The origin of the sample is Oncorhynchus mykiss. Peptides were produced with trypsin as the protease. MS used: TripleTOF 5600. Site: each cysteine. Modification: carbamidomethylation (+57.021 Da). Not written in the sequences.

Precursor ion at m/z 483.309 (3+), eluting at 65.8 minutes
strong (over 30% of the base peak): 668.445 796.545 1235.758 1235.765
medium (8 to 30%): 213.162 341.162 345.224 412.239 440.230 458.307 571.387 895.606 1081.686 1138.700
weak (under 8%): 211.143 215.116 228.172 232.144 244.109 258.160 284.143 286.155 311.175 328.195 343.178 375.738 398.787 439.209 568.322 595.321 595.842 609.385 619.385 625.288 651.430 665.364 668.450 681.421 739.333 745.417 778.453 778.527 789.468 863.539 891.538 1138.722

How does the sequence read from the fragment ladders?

The precursor ion (m/z 483.309, charge 3+) has a neutral mass of 1446.905 Da.

The y series goes from the C-terminus, and its starting value is water plus a proton (19.018):
y2 232.144: +213.126 = a gap that fits G + R, or N + V (order open)
y3 345.224: +113.080 = L/I
y4 458.307: +113.083 = L/I
y5 571.387: +113.080 = L/I
y6 668.445: +97.058 = P
y7 796.545: +128.100 = K
y8 895.606: +99.061 = V
y9 1081.686: +186.080 = W
y10 1138.700: +57.014 = G
y11 1235.765: +97.065 = P
The gap from the last y ion to the whole peptide (MH+) is 212.15, which corresponds to a gap that fits L/I + V (order open)

The steps fix {212.15}PGWVKPLLL{213.126}, where a mass stands for residues that they leave open. Any L could be I.

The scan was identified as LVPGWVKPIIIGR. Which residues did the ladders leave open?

212.15: LV, 212.152 by calculation
213.126: GR, 213.123 by calculation
Its calculated mass is 1446.907 Da, and the precursor gives 1446.905.

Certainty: very strong
Matched peaks: y2 +GR at 232.144, y3 +I at 345.224, y4 +I at 458.307, y5 +I at 571.387, y6 +P at 668.445, y7 +K at 796.545, y8 +V at 895.606, y9 +W at 1081.686, y10 +G at 1138.700, y11 +P at 1235.765, b2 +LV at 213.162, y2-NH3 at 215.116, y3-NH3 at 328.195, y6-NH3 at 651.430, PI internal at 211.143, VK internal at 228.172, GW internal at 244.109, WV-CO internal at 258.160, WV internal at 286.155, PGW internal at 341.162, GWV internal at 343.178, VPGW internal at 440.230, PGWVK internal at 568.322